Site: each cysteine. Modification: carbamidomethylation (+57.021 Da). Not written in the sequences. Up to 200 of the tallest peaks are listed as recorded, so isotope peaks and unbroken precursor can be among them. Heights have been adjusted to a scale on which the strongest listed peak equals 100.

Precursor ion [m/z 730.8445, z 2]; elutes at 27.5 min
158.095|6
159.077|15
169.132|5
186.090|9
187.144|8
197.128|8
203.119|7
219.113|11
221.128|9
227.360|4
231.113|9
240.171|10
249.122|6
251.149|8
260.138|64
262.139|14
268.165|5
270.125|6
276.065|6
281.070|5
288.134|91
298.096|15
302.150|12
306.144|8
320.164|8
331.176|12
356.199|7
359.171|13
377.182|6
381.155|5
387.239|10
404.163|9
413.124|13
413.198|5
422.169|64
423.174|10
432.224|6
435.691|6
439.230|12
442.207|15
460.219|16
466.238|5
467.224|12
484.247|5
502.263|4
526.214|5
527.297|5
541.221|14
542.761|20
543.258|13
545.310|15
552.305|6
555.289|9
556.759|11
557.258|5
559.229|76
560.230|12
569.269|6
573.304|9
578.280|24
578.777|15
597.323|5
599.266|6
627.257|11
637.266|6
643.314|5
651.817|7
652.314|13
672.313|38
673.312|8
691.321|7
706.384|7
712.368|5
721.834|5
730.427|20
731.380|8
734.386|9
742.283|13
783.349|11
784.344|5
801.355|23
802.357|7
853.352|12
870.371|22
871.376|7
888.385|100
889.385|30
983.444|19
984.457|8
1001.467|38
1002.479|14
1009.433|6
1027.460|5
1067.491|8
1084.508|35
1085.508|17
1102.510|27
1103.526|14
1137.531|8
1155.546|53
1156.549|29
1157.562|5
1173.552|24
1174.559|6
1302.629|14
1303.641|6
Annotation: 262.139: y2, 422.169: y3, 559.229: y4, 672.313: y5, 801.355: y6, 888.385: y7, 1001.467: y8, 1084.508: y9, 542.761: y9^2, 1155.546: y10, 578.280: y10^2, 1302.629: y11, 651.817: y11^2, 159.077: b2, 306.144: b3, 377.182: b4, 460.219: b5, 573.304: b6, 404.163: y3-H2O, 541.221: y4-H2O, 783.349: y6-H2O, 870.371: y7-H2O, 435.691: y7-H2O^2, 983.444: y8-H2O, 1067.491: y9-NH3, 1137.531: y10-H2O, 569.269: y10-H2O^2, 288.134: b3-H2O, 359.171: b4-H2O, 442.207: b5-H2O, 555.289: b6-H2O, 432.224: a5, 545.310: a6, 721.834: precursor-H2O^2, 169.132: int T(-18.01)L-CO, 197.128: int T(-18.01)L, 219.113: int FA, 221.128: int TF-CO, 231.113: int TF-H2O, 249.122: int TF, 251.149: int LH, 268.165: int AT(-18.01)L, 276.065: int CD, 298.096: int HC, 302.150: int FAT(-18.01), 413.124: int HCD, 467.224: int SELH, 423.174: y3 iso1, 543.258: y9^2 iso1, 560.230: y4 iso1, 578.777: y10^2 iso1, 673.312: y5 iso1, 802.357: y6 iso1, 871.376: y7-H2O iso1, 889.385: y7 iso1, 1085.508: y9 iso1, 1156.549: y10 iso1, 1157.562: y10 iso2, 1303.641: y11 iso1
Best match: GTFAT(-18.01)LSELHCDK (90%)
Modifications: dehydration on T5 | Calculated monoisotopic mass: 1459.6766 Da | Explained intensity: 70% | Cleavages seen: 10 of 12 | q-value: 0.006 | Precursor neutral mass: 1459.674 Da

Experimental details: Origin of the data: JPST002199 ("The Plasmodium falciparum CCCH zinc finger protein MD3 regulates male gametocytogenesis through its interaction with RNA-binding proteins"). Recorded for this sample: organism: Plasmodium falciparum. Proteins were cut into peptides with trypsin. Peptides were fragmented with HCD.